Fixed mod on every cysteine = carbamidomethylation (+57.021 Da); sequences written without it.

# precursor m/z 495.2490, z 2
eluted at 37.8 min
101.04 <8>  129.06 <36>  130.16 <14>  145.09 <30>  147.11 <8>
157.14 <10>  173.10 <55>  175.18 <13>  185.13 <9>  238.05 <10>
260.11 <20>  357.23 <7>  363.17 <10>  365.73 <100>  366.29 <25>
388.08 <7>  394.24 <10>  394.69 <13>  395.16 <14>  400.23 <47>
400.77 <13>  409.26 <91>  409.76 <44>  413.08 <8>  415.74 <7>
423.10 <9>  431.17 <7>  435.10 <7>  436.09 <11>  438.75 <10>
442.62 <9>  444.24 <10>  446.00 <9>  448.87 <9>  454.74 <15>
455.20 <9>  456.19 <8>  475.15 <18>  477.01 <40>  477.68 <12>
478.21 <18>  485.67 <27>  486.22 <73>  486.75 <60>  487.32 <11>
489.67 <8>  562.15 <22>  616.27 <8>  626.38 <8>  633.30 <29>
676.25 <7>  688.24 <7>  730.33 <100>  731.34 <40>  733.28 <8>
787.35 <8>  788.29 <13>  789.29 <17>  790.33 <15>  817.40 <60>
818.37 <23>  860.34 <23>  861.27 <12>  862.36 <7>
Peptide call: TASPASPSGSK
Match confidence: firm
PTMs: none
Elemental formula: C40H68N12O17
Precursor mass error: +0.9 ppm
Source protein: SH2 domain-containing protein 3C (Sh2d3c, Q9QZS8)
Neutral mass: 988.483 Da
Stretches of unproven order: T1-A2, P7-S10
Annotation:
y1-H2O 129.06
a2 145.09
y1 147.11
b2 173.10
b3 260.11
b4 357.23
y8^2+ 365.73
y9^2+ 409.26
y5 475.15
p-H2O^2+ 486.22
y6 562.15
y7-NH3 616.27
y7 633.30
y8 730.33
y8 isotope 731.34
y9 817.40
y9 isotope 818.37

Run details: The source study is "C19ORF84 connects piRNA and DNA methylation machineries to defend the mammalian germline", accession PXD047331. Sample from Mus musculus. Digestion protease: trypsin. Precursors were fragmented using HCD; instrument: Orbitrap Fusion Lumos. Fragment m/z values are accurate only to about 0.5.